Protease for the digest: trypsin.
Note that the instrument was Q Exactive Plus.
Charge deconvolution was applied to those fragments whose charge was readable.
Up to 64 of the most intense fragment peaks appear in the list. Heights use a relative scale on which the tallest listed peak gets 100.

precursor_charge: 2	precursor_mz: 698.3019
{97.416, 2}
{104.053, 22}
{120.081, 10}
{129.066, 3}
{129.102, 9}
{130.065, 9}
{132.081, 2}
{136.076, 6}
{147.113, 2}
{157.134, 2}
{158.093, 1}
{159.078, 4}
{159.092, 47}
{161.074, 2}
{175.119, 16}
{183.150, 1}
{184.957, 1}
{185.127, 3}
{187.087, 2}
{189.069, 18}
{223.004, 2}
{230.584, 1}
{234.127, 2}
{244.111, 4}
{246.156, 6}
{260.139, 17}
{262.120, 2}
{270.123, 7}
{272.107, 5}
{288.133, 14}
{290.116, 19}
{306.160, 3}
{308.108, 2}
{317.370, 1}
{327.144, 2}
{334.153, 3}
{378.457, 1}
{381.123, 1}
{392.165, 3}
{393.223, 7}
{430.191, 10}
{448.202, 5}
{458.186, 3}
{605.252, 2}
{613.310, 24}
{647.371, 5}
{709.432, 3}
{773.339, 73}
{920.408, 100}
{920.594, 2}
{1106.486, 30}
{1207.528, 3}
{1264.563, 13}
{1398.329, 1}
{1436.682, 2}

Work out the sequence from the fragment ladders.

Precursor record: m/z 698.3019 | charge 2+ | neutral mass 1394.589 Da.

For the y series, read from the C-terminus and start from water plus a proton (19.018):
y1 175.119: +156.101 = R
y2 246.156: +71.037 = A
y3 393.223: +147.067 = F
y5 613.310: +220.087 = a gap, perhaps G + Y
y6 773.339: +160.029 = C(+57.02)
y7 920.408: +147.069 = F
y8 1106.486: +186.078 = W
y9 1207.528: +101.042 = T
y10 1264.563: +57.035 = G
Whole peptide (MH+) minus the last y ion: 131.03 = M

b series, read from the N-terminus, beginning at a proton (1.007):
b2 189.069: +188.062 = a gap, perhaps G + M, or S + T
b3 290.116: +101.047 = T

These steps get as far as MGTWFC(cam)[220.087 Da]FAR, leaving the gaps open.

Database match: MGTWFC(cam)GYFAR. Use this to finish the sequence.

220.087 = GY (calculated 220.085)
Its calculated mass is 1394.590 Da, and the precursor gives 1394.589.

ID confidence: 99%
What each peak is: y7 920.408 | y6 773.339 | imm(W) 159.092 | y8 1106.486 | y5 613.310 | imm(M) 104.053 | b3 290.116 | b2 189.069 | internal-TW-CO 260.139 | y1 175.119 | internal-TW 288.133 | y10 1264.563 | imm(F) 120.081 | y3 393.223 | internal-TW-H2O 270.123 | y2 246.156 | imm(Y) 136.076 | b3-H2O 272.107 | internal-GT 159.078 | y9 1207.528 | internal-WF-CO 306.160 | b4-H2O 458.186 | internal-WF 334.153 | a2 161.074 | a3 262.120 | internal-FC(cam) 308.108 | b5-H2O 605.252 | internal-C(cam)GY 381.123 | y1-NH3 158.093